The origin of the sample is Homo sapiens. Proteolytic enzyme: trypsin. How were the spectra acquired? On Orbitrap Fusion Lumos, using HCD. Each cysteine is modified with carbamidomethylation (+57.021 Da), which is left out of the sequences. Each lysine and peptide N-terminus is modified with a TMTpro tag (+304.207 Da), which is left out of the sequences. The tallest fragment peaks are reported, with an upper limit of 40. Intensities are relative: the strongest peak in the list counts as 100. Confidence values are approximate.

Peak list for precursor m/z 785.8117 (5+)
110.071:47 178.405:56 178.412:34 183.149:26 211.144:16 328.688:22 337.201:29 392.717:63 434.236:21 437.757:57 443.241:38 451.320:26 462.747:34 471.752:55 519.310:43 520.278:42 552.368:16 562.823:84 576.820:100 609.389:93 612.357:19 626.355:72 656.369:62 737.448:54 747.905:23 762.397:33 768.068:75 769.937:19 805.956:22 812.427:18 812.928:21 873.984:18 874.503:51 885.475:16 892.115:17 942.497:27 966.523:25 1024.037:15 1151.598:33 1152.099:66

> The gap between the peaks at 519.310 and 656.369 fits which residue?
The observed gap, 137.059, agrees with the residue mass of histidine (H), 137.059.

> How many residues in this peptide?
Number of residues: 30.

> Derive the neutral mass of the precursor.
3924.022 Da = 5 × (m/z − 1.00728).

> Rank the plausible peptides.
VDHQTGPIVWGEPGTN[+0.9840]GQHAFYQLIHQGTK
Certainty: 98%
Other contenders: n/a

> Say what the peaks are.
imm H 110.071; internal PI-CO 183.149; internal PI 211.144; b3++ 328.688; b4++ 392.717; b5-H2O++ 434.236; y5++ 437.757; b5++ 443.241; y1 451.320; b6-H2O++ 462.747; b6++ 471.752; b2 519.310; b7++ 520.278; y2 552.368; b8++ 576.820; y3 609.389; b9++ 626.355; b3 656.369; y4 737.448; b11++ 747.905; y18+++ 768.068; y10++ 769.937; b12++ 812.427; b12++ iso1 812.928; y12++ 873.984; y5 874.503; b5 885.475; y21+++ 892.115; b6 942.497; y14++ 966.523; y15++ 1024.037; y18++ 1151.598; y18++ iso1 1152.099

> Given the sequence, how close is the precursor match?
The expected m/z is 785.8114, making the error +0.4 ppm.

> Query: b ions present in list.
b2, b3, b4, b5, b6, b7, b8, b9, b11 and b12.